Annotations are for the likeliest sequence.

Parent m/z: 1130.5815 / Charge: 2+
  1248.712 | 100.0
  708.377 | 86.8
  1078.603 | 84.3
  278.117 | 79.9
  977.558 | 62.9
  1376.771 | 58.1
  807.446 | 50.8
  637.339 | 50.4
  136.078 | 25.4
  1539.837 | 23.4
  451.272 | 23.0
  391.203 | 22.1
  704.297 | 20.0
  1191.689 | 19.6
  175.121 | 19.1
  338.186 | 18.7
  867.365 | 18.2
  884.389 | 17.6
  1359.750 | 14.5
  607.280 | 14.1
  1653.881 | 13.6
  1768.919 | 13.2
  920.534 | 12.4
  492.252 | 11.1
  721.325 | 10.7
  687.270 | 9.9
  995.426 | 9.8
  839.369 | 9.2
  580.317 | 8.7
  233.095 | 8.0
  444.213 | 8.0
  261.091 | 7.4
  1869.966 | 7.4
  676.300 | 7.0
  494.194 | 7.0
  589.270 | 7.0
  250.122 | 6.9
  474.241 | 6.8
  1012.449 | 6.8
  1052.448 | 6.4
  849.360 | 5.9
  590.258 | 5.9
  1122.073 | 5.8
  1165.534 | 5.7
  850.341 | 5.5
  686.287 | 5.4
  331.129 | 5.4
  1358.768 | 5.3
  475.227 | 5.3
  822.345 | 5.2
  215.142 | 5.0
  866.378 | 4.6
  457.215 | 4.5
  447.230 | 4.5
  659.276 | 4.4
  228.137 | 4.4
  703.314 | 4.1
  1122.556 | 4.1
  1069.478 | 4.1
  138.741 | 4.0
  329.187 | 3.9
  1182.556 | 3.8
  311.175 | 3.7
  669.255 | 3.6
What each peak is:
| m/z | ion |
|---|---|
| 136.08 | immonium Y |
| 175.12 | y1 |
| 215.14 | internal-LT |
| 228.14 | internal-NL |
| 250.12 | a2 |
| 261.09 | b2-NH3 |
| 278.12 | b2 |
| 311.18 | internal-NLT-H2O |
| 329.19 | internal-NLT |
| 331.13 | internal-TDN |
| 338.19 | y2 |
| 391.20 | b3 |
| 444.21 | internal-NLTD |
| 451.27 | y3 |
| 474.24 | b4-H2O |
| 475.23 | b4-NH3 |
| 492.25 | b4 |
| 494.19 | internal-TDNY |
| 580.32 | y4 |
| 589.27 | b5-H2O |
| 590.26 | b5-NH3 |
| 607.28 | b5 |
| 637.34 | y5 |
| 703.31 | b6-H2O |
| 704.30 | b6-NH3 |
| 708.38 | y6 |
| 721.33 | b6 |
| 807.45 | y7 |
| 866.38 | b7-H2O |
| 867.37 | b7-NH3 |
| 884.39 | b7 |
| 920.53 | y8 |
| 977.56 | y9 |
| 995.43 | b8-NH3 |
| 1012.45 | b8 |
| 1052.45 | b9-NH3 |
| 1069.48 | b9 |
| 1078.60 | y10 |
| 1122.07 | parent-NH3++ |
| 1165.53 | b10-NH3 |
| 1182.56 | b10 |
| 1191.69 | y11 |
| 1248.71 | y12 |
| 1358.77 | y13-H2O |
| 1359.75 | y13-NH3 |
| 1376.77 | y13 |
| 1539.84 | y14 |
| 1653.88 | y15 |
| 1768.92 | y16 |
| 1869.97 | y17 |
Putative IDs:
#1 YNLTDNYQGLTGLVAGELYR | confident
PTMs: none; Molecular formula: C101H154N26O33; Monoisotopic mass: 2259.1172 Da; Precursor error: +13.8 ppm; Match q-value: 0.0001; Order not shown by the fragments: Y1-N2

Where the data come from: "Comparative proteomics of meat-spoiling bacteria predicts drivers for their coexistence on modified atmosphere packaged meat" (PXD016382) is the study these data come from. Conditions of this sample: material: bacterial cells; medium: meat simulation medium; time: exponential growth phase. The enzyme used for digestion was trypsin. Spectra were recorded on Q Exactive HF-X using HCD fragmentation.